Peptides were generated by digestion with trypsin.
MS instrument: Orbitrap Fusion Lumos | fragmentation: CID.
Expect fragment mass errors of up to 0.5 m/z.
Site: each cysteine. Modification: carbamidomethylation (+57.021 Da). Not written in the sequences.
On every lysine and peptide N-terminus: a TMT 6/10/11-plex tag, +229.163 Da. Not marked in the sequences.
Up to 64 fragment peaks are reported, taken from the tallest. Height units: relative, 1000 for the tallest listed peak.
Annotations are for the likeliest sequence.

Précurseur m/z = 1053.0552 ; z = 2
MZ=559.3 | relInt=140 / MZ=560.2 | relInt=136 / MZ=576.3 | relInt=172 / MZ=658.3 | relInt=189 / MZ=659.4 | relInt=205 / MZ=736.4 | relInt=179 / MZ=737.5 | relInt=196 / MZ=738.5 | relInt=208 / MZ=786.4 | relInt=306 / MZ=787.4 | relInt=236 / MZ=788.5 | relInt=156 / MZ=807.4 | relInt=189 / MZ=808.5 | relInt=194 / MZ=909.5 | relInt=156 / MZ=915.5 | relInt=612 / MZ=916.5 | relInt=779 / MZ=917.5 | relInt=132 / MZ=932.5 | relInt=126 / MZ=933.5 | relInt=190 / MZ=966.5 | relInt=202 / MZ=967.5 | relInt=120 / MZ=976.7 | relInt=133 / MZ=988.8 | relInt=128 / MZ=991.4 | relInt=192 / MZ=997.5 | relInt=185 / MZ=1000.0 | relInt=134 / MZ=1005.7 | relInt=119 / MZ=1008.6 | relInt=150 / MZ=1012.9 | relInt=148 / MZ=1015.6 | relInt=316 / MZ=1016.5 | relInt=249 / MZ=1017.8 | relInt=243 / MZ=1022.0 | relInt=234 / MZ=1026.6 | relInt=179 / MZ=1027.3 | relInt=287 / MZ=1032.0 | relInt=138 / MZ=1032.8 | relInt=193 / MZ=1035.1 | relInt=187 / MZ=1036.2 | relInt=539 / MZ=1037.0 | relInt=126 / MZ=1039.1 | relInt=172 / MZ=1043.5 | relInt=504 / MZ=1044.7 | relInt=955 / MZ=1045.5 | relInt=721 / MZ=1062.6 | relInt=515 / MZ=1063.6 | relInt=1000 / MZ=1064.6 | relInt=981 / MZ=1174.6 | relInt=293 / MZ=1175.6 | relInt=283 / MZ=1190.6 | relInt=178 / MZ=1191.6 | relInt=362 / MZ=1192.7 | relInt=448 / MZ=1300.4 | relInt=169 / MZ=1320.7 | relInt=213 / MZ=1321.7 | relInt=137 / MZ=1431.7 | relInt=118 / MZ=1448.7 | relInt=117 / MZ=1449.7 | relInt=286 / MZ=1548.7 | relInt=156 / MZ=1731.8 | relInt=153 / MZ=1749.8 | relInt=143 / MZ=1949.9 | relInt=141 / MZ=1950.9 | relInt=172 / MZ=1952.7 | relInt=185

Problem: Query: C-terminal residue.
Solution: K = lysine.

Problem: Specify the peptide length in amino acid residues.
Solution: Residue count: 15.

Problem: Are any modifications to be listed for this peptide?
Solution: Modifications to report: none.

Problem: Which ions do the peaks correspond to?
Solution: 576.3 = y3; 736.4 = y4; 807.4 = y5; 1062.6 = y8; 1190.6 = y9; 559.3 = b3; 658.3 = b4; 786.4 = b5; 915.5 = b6; 1043.5 = b7; 1026.6 = b7-NH3

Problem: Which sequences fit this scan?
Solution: QNSVQEQPGTACLSK [0.99]